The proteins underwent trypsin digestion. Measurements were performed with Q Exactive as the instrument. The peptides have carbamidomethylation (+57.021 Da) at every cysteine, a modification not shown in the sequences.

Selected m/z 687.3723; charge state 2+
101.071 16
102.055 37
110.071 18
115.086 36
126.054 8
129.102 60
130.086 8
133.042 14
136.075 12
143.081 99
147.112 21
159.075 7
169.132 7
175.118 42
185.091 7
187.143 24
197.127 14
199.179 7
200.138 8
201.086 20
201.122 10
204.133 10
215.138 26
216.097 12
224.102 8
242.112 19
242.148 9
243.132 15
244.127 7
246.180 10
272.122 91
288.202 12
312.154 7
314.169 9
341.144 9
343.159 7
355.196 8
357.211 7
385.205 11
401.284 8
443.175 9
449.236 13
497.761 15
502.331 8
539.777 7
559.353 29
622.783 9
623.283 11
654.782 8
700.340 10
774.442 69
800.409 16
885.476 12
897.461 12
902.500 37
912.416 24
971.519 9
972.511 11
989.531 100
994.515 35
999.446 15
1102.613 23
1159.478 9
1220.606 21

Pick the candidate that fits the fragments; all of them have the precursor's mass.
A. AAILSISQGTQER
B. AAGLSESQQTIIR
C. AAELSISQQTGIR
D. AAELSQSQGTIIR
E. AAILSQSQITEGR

D, which is AAELSQSQGTIIR. Number of matched b and y ions: 2 for A, 5 for B, 9 for C, 12 for D and 2 for E.

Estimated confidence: 99%
Fragment ions: [(175.12, "y1"), (288.20, "y2"), (401.28, "y3"), (502.33, "y4"), (559.35, "y5"), (774.44, "y7"), (902.50, "y8"), (989.53, "y9"), (1102.61, "y10"), (143.08, "b2"), (272.12, "b3"), (385.21, "b4"), (885.48, "y8-NH3"), (971.52, "y9-H2O"), (972.51, "y9-NH3"), (115.09, "a2"), (244.13, "a3"), (357.21, "a4"), (159.08, "int GT"), (201.09, "int AE"), (201.12, "int LS"), (216.10, "int SQ"), (243.13, "int EL"), (314.17, "int AEL"), (101.07, "Imm-Q"), (102.06, "Imm-E")]
Probable co-eluting peptide: LTCSPDYAYGAR, charge 2, m/z 687.31; its peaks: b2 215.14, y6 700.34, y8 912.42, y9 999.45, y10 1159.48